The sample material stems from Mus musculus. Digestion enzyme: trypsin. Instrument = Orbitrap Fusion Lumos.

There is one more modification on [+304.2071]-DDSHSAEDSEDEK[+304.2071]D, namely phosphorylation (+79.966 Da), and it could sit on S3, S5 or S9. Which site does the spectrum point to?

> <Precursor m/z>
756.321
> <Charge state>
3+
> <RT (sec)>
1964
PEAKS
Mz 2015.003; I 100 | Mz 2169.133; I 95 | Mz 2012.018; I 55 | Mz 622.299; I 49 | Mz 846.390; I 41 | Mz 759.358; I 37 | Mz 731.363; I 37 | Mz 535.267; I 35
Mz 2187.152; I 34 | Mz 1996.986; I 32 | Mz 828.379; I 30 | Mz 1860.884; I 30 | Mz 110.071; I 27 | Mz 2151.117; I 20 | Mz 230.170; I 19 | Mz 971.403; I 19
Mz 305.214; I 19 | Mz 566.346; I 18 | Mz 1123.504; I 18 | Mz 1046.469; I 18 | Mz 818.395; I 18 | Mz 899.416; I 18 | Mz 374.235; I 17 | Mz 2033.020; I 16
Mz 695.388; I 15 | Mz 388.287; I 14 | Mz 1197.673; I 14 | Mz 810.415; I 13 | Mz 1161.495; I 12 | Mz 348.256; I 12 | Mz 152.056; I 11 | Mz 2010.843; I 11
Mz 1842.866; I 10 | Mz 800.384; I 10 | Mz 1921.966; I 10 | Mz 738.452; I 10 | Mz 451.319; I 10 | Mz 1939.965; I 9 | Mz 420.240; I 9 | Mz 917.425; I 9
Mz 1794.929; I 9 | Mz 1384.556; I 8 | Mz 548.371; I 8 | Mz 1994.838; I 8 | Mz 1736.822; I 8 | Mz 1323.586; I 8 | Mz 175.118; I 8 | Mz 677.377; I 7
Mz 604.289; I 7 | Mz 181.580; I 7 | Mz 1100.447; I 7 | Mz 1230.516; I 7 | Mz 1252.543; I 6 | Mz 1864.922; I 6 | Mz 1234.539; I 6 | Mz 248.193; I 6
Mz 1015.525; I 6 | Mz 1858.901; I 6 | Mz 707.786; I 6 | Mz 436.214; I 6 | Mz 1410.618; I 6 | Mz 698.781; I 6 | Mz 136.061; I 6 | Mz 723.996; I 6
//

Site = S9; peptide = [+304.2071]-DDSHSAEDS[+79.9663]EDEK[+304.2071]D. The signal assigned to b5 at 846.390, b7 at 1046.469 and b8 at 1161.495 is compatible with S9 and not with S5. S9 accounts for b3 at 622.299, b4 at 759.358 and b5 at 846.390, which S3 cannot do.

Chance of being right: 99%
Peak assignments:
m/z 622.299: b3
m/z 846.390: b5
m/z 759.358: b4
m/z 731.363: a4
m/z 535.267: b2
m/z 828.379: b5-H2O
m/z 110.071: imm(H)
m/z 305.214: cleaved tag
m/z 566.346: y2
m/z 1123.504: y7-H3PO4
m/z 1046.469: b7
m/z 818.395: a5
m/z 899.416: b6-H2O
m/z 695.388: y3
m/z 810.415: y4
m/z 1161.495: b8
m/z 420.240: b1
m/z 917.425: b6
m/z 1323.586: y9-H3PO4
m/z 677.377: y3-H2O
m/z 604.289: b3-H2O
m/z 1230.516: b9-H3PO4
m/z 1252.543: y8-H3PO4
m/z 1410.618: y10-H3PO4